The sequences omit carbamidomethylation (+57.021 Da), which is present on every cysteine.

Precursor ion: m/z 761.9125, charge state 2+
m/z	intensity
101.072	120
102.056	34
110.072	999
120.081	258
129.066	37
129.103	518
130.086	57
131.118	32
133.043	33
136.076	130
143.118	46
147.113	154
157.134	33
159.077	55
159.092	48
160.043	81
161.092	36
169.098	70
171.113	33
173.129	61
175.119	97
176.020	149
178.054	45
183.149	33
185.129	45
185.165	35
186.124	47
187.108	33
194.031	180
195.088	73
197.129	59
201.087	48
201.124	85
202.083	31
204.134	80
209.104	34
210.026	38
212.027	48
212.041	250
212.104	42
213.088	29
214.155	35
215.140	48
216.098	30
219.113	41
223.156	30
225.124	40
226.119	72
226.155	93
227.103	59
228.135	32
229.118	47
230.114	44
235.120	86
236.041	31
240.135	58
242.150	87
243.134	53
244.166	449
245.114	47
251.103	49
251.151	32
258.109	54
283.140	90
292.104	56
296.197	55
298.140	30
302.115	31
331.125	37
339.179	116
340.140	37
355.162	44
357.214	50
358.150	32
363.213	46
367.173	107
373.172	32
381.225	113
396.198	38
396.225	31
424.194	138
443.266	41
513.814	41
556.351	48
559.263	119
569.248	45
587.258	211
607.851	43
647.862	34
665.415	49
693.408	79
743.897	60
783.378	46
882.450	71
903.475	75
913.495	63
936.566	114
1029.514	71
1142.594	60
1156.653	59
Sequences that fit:
  TGAHGYPVVFLHPK (firm, 99%)
Mods: none
Explained intensity: 53%
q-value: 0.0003
Measured neutral mass: 1521.810 Da
Residues whose order the peaks leave open: T1-G2, P7-V8
Matched peaks: y1 at 147.113; y2 at 244.166; y3 at 381.225; y8 at 936.566; y10 at 1156.653; b2 at 159.077; b3 at 230.114; b4 at 367.173; b5 at 424.194; b6 at 587.258; b8 at 783.378; b9 at 882.450; b10 at 1029.514; b11 at 1142.594; y1-H2O at 129.103; y1-NH3 at 130.086; y2-H2O at 226.155; y3-H2O at 363.213; b3-H2O at 212.104; b6-H2O at 569.248; a4 at 339.179; a5 at 396.198; a6 at 559.263; internal-PVV at 296.197; internal-HGY at 358.150; internal-PVVF at 443.266; internal-PVVFL at 556.351; internal-PVVFLH at 693.408; Imm-H at 110.072; Imm-F at 120.081; Imm-Y at 136.076

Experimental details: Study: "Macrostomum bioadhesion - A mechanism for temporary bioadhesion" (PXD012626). The sample is from Macrostomum lignano. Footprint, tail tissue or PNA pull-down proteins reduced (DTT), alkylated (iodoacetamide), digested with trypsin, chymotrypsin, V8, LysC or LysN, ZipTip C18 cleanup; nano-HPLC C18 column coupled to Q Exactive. Experimental condition: strain: DV1. Peptides were generated by digestion with trypsin. Note that the data were acquired on Q Exactive with HCD fragmentation.